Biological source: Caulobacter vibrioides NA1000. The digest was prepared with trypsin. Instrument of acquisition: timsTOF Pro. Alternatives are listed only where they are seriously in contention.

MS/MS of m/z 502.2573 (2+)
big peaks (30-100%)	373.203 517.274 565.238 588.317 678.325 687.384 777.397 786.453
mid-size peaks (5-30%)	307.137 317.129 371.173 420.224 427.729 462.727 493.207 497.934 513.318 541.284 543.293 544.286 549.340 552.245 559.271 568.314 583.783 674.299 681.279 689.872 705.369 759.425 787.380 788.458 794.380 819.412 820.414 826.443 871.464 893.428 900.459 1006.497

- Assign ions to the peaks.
  307.137 y(2)+ +C[+57.0215]K, 420.224 y(3)+ +L, 517.274 y(4)+ +P, 588.317 y(5)+ +A, 687.384 y(6)+ +V, 786.453 y(7)+ +V, 317.129 b(3)+ +GC[+57.0215]V, 371.173 internal-PLC[+57.0215]

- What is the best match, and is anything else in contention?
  {"GC[+57.0215]VVAPLC[+57.0215]K": "99%"}

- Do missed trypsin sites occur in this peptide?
  None were missed.

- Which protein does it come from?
  SN-glycerol-3-phosphate transport ATP-binding protein (CCNA_01592, A0A0H3C8C3), residues 126 to 134.

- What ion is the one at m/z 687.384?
  The peak at m/z 687.384 comes from y(6)+, that is, the last 6 residues (VAPLCK), charge 1+.